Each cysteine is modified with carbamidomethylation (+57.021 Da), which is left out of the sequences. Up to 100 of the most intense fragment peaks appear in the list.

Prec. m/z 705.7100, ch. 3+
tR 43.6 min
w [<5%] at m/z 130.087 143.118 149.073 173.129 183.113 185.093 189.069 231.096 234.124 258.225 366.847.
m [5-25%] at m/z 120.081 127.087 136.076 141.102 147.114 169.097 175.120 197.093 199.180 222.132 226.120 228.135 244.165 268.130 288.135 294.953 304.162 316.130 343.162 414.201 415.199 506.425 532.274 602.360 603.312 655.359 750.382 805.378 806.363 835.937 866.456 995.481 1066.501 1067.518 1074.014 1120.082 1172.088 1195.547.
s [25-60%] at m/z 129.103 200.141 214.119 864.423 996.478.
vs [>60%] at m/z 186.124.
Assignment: [+43.0058]-VVPVIRNVEAMNFADIER (firm, 99%)
Elemental formula: C92H151N27O28S | Precursor mass error: +6.6 ppm | Intensity explained: 22% | Backbone bonds with an ion: 8 of 17 | Protein: Dihydrolipoyllysine-residue succinyltransferase component of 2-oxoglutarate dehydrogenase complex, mitochondrial (DLST, P36957) | Position in protein: 328-345
Matched peaks:
y_7	864.423
y_10	1195.547
internal NVEA	414.201
y_1	175.120
y_6	750.382
y_9	1066.501
internal NVE	343.162
y_5	603.312
Imm-F	120.081
y_4	532.274
y_2	304.162

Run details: The sample is from Homo sapiens. Method used for fragmentation: HCD.